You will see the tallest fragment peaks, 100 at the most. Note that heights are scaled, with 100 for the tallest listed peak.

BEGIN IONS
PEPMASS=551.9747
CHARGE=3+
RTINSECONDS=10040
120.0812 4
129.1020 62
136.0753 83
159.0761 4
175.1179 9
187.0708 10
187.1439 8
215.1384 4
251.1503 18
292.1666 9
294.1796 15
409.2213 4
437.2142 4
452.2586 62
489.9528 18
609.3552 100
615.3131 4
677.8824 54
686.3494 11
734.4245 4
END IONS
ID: GELHLSVLIETMRR 0.90
Modifications: none
Calculated mass: 1652.9032 Da
Cleavages seen: 4 of 13
Measured neutral mass: 1652.902 Da
Residues the ladder does not order: G1-E2, L5-R13
Fragment annotation: 159.0761 a2 | 175.1179 y1 | 187.0708 b2 | 409.2213 a4 | 437.2142 b4 | 452.2586 y11(3+) | 489.9528 y12(3+) | 609.3552 y10(2+) | 677.8824 y11(2+) | 734.4245 y12(2+)

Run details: Source organism: Pseudomonas putida KT2440. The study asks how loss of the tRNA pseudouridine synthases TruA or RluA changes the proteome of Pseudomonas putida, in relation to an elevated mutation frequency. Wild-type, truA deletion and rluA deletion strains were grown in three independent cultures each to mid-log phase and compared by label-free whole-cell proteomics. The sample: strain: PaW85 (KT2440 isogenic); material: whole cells; genotype: truA deletion; medium: M9 glucose + casamino acids; time: mid-log phase. Protein digestion was performed with trypsin. Measured on LTQ Orbitrap XL.